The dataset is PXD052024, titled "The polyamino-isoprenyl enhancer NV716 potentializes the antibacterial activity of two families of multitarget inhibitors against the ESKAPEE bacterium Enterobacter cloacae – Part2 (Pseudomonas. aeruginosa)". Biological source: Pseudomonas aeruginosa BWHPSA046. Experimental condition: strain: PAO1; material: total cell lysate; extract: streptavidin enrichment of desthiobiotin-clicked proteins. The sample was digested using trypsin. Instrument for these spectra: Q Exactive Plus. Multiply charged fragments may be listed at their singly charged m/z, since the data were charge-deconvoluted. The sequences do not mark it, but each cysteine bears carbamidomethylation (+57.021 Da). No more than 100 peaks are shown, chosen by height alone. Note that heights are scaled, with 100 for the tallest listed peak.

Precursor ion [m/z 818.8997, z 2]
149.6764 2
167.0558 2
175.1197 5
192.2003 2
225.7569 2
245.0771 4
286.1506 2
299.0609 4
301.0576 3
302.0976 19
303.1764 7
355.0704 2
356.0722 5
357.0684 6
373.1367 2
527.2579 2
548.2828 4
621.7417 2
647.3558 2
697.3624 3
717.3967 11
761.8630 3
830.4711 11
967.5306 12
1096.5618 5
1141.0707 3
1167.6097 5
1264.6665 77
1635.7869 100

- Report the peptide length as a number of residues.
  The peptide is 15 residues long.

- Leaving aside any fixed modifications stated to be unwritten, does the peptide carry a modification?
  Modifications to report: none.

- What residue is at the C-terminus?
  Arginine (R).

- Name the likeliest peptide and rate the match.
  DEGAPAEHLATLEQR
ID confidence: 99%

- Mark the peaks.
  y1	175.1197
y2	303.1764
y6	717.3967
y7	830.4711
y8	967.5306
y9	1096.5618
y10	1167.6097
y11	1264.6665
b2	245.0771
b3	302.0976
b4	373.1367
y2-17	286.1506
internal PAEHL	548.2828

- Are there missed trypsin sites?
  Missed sites: 0.

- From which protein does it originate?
  Glucose-6-phosphate 1-dehydrogenase (zwf, O68282), residues 50 to 64.

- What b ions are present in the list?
  b2, b3 and b4.

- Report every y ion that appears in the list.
  y1, y2, y6, y7, y8, y9, y10 and y11.